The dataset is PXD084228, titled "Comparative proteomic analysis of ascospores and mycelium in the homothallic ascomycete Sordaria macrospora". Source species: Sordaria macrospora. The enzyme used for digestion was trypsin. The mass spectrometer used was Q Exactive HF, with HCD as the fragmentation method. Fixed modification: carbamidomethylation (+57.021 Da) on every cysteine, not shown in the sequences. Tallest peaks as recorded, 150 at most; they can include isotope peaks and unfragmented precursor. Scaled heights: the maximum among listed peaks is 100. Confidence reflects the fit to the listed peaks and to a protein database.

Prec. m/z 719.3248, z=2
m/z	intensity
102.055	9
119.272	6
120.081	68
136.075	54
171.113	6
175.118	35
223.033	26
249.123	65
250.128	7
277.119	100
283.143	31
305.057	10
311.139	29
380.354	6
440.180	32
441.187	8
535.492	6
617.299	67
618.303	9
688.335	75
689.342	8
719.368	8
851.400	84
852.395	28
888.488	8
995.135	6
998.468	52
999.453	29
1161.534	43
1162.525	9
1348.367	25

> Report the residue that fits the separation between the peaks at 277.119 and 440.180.
A residue mass of 163.063, that of tyrosine (Y), matches the observed gap of 163.061.

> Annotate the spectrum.
175.118 [y1 +R], 617.299 [y6], 688.335 [y7 +A], 851.400 [y8 +Y], 998.468 [y9 +F], 1161.534 [y10 +Y], 277.119 [b2 +FE], 440.180 [b3 +Y], 249.123 [a2], 283.143 [YF-CO internal], 311.139 [YF internal], 102.055 [E immonium], 120.081 [F immonium], 136.075 [Y immonium], 250.128 [a2 isotope], 441.187 [b3 isotope], 618.303 [y6 isotope], 689.342 [y7 isotope]

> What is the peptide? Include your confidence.
FEYFYAGGQAER 0.99

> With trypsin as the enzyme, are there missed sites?
No missed cleavages.